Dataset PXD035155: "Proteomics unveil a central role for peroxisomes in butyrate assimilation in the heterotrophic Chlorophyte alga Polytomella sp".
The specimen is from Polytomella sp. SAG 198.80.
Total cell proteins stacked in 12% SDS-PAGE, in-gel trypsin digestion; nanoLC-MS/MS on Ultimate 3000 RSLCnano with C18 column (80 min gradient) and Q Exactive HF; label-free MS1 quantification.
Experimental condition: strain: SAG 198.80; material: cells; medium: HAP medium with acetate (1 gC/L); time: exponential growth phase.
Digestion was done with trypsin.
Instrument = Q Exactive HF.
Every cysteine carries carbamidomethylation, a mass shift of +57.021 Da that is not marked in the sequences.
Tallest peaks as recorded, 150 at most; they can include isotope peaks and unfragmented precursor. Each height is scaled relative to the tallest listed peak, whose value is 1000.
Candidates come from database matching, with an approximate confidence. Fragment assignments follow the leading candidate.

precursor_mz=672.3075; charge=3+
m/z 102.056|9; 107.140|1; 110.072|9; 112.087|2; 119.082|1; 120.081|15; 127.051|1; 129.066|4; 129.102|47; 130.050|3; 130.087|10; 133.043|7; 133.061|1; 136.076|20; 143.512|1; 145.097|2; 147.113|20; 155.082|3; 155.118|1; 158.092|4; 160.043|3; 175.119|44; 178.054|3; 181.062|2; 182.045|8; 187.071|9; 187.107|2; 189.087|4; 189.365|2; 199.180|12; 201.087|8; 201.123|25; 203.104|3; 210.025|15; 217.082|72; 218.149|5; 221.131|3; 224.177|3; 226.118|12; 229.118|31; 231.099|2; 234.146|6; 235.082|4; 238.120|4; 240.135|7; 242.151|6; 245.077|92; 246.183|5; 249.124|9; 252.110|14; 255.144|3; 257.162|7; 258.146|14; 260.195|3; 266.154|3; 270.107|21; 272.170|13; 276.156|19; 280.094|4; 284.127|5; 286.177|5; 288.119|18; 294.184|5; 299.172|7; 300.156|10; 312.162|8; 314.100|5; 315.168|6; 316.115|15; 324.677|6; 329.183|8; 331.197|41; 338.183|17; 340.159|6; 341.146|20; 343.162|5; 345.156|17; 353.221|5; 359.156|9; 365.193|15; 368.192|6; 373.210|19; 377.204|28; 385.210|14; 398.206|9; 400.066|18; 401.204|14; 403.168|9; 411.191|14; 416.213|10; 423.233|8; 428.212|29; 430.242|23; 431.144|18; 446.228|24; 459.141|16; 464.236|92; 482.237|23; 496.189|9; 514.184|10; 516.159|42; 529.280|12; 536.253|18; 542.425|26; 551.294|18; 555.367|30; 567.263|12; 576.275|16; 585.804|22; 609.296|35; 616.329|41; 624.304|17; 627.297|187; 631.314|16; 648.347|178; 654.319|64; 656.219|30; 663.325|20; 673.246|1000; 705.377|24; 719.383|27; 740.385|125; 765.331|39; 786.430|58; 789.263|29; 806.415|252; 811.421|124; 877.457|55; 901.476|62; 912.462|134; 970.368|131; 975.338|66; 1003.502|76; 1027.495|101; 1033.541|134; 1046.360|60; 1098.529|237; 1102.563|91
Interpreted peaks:
  110.07 imm H
  112.09 imm R-17
  120.08 imm F
  133.04 imm C(cam)
  158.09 y1-17
  175.12 y1
  235.08 b2-17
  252.11 b2
  315.17 NLS internal
  324.68 y5^2
  365.19 b3
  398.21 APQT internal
  403.17 b8-17^2
  423.23 y3
  536.25 b5
  551.29 y4
  631.31 y5-17
  648.35 y5
  719.38 y6
  765.33 b7
  806.42 y7
  1033.54 y9
Call: NHLGNNDGCNLSAPQTFR, 0.99
Elemental formula: C82H127N29O29S; Calculated monoisotopic mass: 2013.9075 Da; Precursor mass error: -3.4 ppm; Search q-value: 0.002; Protein match: inositol-3-phosphate synthase (PPAR00522_LOCUS19933, A0A7S0VHK9); Cleavage: one end was not made by the enzyme; Order not fixed by the main ion series: N1-H2, G4-N5, N6-D7, G8-C9, N10-L11, T16-F17